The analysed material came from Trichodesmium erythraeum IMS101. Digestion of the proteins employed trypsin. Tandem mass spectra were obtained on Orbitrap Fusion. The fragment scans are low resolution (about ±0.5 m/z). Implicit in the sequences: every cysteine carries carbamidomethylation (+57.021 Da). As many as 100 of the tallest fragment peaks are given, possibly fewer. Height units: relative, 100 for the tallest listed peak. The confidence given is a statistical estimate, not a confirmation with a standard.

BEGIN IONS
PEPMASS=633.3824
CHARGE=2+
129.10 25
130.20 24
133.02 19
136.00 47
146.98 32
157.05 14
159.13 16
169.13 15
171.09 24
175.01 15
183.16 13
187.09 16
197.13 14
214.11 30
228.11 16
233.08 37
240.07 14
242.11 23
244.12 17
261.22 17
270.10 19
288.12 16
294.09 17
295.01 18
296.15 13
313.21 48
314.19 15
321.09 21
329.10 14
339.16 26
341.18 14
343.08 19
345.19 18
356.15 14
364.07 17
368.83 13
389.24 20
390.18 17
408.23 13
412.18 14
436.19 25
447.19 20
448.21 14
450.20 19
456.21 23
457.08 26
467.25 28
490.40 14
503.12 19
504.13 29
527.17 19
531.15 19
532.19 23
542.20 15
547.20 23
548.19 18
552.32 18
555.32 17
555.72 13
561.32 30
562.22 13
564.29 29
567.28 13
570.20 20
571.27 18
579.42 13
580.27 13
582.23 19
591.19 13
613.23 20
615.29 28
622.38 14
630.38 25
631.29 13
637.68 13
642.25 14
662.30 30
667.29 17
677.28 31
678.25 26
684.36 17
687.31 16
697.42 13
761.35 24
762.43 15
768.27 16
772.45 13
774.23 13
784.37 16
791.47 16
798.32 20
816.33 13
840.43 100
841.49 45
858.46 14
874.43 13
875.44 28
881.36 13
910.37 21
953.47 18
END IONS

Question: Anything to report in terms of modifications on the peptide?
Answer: None to report.

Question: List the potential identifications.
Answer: QLAIPLQQLNK (prob. 0.99)

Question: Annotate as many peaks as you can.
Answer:
y1: 146.98
y2: 261.22
y5: 630.38
y7: 840.43
y8: 953.47
b2: 242.11
b3: 313.21
y1-H2O: 129.10
y3-H2O: 356.15
b4-H2O: 408.23
b8-NH3: 875.44
a2: 214.11
y5 13C: 631.29
y7 13C: 841.49

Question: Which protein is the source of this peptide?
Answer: Dynamin (Tery_1654, Q114Z7), residues 617 to 627.